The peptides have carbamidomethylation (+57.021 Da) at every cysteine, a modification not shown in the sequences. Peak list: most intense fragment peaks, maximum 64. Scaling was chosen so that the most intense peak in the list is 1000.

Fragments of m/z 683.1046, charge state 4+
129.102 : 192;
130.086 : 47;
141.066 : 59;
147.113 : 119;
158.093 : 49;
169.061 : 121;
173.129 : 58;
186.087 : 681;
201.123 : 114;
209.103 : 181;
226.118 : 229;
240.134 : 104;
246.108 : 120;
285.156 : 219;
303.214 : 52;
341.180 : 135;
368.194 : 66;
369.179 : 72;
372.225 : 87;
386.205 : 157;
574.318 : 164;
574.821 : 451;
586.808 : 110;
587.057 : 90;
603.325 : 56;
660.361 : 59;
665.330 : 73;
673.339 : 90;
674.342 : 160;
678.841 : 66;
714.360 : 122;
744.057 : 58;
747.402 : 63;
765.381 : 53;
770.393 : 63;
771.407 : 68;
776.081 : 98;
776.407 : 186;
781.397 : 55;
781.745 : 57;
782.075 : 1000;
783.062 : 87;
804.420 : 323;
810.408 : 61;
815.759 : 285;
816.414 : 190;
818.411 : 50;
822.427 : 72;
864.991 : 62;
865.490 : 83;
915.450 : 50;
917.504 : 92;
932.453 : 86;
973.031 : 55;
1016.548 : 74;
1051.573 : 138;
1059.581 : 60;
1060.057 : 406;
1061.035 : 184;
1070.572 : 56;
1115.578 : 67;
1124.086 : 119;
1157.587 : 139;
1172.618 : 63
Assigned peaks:
782.075: y23³⁺
186.087: b2
1060.057: y21²⁺
804.420: y8
815.759: y24³⁺
226.118: int(PQ)
285.156: b3
129.102: y1-H2O
386.205: b4
169.061: b2-NH3
147.113: y1
1124.086: y22²⁺
201.123: int(VT)
917.504: y9
865.490: y17²⁺+i
1016.548: y20²⁺
369.179: b4-NH3
1115.578: y22-NH3²⁺
368.194: b4-H2O
747.402: y7
1172.618: y23²⁺
864.991: y17²⁺
1059.581: y11
173.129: int(VT-CO)
973.031: y19²⁺
158.093: a2
130.086: y1-NH3
What it could be:
1. ANVTPQSSSELRPTTTAALGSGQEAKK (confidence 0.99)
Calculated monoisotopic mass: 2728.3992 Da
Bond coverage: 13 of 26
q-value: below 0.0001
Protein: 1-phosphatidylinositol 4,5-bisphosphate phosphodiesterase (Plcb4, Q91UZ1)
Protein positions: 883-909
Measured neutral mass: 2728.389 Da

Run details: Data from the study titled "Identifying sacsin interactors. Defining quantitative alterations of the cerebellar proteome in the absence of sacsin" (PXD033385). Species in the dataset: Homo sapiens and Mus musculus. The digest was prepared with trypsin. Fragmentation used: HCD.